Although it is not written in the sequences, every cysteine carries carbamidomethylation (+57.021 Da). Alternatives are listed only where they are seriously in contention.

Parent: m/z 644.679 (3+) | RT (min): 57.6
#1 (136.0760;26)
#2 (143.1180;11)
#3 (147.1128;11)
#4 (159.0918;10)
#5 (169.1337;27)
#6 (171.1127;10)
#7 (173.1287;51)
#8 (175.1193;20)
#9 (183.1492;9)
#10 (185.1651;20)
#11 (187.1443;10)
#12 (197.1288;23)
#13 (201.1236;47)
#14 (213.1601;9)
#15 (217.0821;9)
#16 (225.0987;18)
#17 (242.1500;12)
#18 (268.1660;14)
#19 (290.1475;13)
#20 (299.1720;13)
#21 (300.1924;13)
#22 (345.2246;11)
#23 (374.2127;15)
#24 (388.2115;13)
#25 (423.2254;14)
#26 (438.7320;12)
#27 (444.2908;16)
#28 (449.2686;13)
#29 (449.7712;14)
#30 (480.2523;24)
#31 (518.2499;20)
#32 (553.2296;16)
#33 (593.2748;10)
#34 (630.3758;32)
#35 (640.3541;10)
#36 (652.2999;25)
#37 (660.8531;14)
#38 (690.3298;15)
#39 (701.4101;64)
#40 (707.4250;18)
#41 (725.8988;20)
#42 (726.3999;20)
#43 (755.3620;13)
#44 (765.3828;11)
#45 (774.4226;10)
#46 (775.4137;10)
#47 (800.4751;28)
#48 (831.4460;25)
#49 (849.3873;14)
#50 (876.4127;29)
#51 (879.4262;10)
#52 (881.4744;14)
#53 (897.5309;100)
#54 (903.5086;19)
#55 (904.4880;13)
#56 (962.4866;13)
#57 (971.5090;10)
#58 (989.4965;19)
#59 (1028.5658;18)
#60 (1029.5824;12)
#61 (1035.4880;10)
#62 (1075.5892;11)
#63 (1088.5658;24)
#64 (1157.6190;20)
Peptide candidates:
1) HSEKPPVEMPVAWVLGR (confident, 99%)
Modifications: none
Formula: C88H138N24O23S
Monoisotopic mass: 1931.0087 Da
Bonds covered: 12 of 16
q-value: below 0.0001
Residues whose order the peaks leave open: H1-S2, E3-K4, P6-V7, L15-G16
Peak identities:
#1 (136.0760;26) none
#2 (143.1180;11) none
#3 (147.1128;11) none
#4 (159.0918;10) imm W
#5 (169.1337;27) none
#6 (171.1127;10) none
#7 (173.1287;51) none
#8 (175.1193;20) y1
#9 (183.1492;9) none
#10 (185.1651;20) none
#11 (187.1443;10) none
#12 (197.1288;23) none
#13 (201.1236;47) none
#14 (213.1601;9) none
#15 (217.0821;9) none
#16 (225.0987;18) b2
#17 (242.1500;12) none
#18 (268.1660;14) internal-PVA
#19 (290.1475;13) b5^2
#20 (299.1720;13) none
#21 (300.1924;13) none
#22 (345.2246;11) y3
#23 (374.2127;15) none
#24 (388.2115;13) b7^2
#25 (423.2254;14) internal-PPVE
#26 (438.7320;12) none
#27 (444.2908;16) y4
#28 (449.2686;13) y8^2
#29 (449.7712;14) y8^2 13C
#30 (480.2523;24) none
#31 (518.2499;20) b9^2
#32 (553.2296;16) none
#33 (593.2748;10) none
#34 (630.3758;32) y5
#35 (640.3541;10) none
#36 (652.2999;25) none
#37 (660.8531;14) none
#38 (690.3298;15) none
#39 (701.4101;64) y6
#40 (707.4250;18) none
#41 (725.8988;20) y13^2
#42 (726.3999;20) y13^2 13C
#43 (755.3620;13) none
#44 (765.3828;11) none
#45 (774.4226;10) none
#46 (775.4137;10) b7
#47 (800.4751;28) y7
#48 (831.4460;25) none
#49 (849.3873;14) none
#50 (876.4127;29) none
#51 (879.4262;10) none
#52 (881.4744;14) none
#53 (897.5309;100) y8
#54 (903.5086;19) none
#55 (904.4880;13) none
#56 (962.4866;13) none
#57 (971.5090;10) none
#58 (989.4965;19) none
#59 (1028.5658;18) y9
#60 (1029.5824;12) none
#61 (1035.4880;10) b9
#62 (1075.5892;11) none
#63 (1088.5658;24) none
#64 (1157.6190;20) y10

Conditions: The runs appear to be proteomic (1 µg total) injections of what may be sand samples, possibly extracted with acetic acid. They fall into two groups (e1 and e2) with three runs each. Digested with trypsin. Frag. method: HCD.